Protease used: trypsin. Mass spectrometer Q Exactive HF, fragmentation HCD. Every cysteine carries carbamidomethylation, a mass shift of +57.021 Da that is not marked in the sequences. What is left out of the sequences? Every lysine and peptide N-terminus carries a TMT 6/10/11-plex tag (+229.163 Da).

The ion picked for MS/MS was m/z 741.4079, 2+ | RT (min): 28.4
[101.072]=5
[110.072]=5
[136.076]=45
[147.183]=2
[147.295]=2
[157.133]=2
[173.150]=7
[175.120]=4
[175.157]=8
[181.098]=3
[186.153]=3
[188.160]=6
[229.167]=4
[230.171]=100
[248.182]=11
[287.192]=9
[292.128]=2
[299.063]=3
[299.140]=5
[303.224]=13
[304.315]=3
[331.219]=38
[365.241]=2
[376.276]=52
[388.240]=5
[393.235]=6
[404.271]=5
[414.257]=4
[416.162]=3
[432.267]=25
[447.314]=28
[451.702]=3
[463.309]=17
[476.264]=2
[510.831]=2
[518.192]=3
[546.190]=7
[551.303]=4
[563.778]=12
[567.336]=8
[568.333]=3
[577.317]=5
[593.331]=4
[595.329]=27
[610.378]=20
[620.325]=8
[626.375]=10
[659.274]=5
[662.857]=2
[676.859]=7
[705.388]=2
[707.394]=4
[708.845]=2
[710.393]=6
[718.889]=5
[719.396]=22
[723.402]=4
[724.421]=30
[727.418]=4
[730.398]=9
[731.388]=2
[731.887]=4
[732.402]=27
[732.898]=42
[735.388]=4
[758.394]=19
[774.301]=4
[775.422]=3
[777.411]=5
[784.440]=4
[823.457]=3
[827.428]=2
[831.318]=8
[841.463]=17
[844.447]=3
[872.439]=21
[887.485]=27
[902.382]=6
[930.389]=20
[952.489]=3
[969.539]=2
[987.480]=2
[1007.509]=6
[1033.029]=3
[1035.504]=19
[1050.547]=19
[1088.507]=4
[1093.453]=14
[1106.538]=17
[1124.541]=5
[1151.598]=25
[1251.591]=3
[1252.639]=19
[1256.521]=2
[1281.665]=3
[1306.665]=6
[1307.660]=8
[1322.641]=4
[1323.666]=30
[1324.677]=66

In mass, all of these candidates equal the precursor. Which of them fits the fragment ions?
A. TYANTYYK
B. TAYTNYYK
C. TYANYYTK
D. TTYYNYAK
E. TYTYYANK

D, sequence TTYYNYAK. Compare the matched b and y ions: 4 for A, 4 for B, 4 for C, 14 for D and 8 for E.

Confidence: firm
What each peak is: y1 +K = 376.276; y2 +A = 447.314; y3 +Y = 610.378; y4 +N = 724.421; y5 +Y = 887.485; y6 +Y = 1050.547; y7 +T = 1151.598; b1 +T = 331.219; b2 +T = 432.267; b3 +Y = 595.329; b4 +Y = 758.394; b5 +N = 872.439; b6 +Y = 1035.504; b7 +A = 1106.538; y4-NH3 = 707.394; b2-H2O = 414.257; b3-H2O = 577.317; a1 = 303.224; a2 = 404.271; a3 = 567.336; a4 = 730.398; a5 = 844.447; a6 = 1007.509; parent-H2O²⁺ = 732.402; parent-NH3²⁺ = 732.898; Y immonium = 136.076; intact tag = 230.171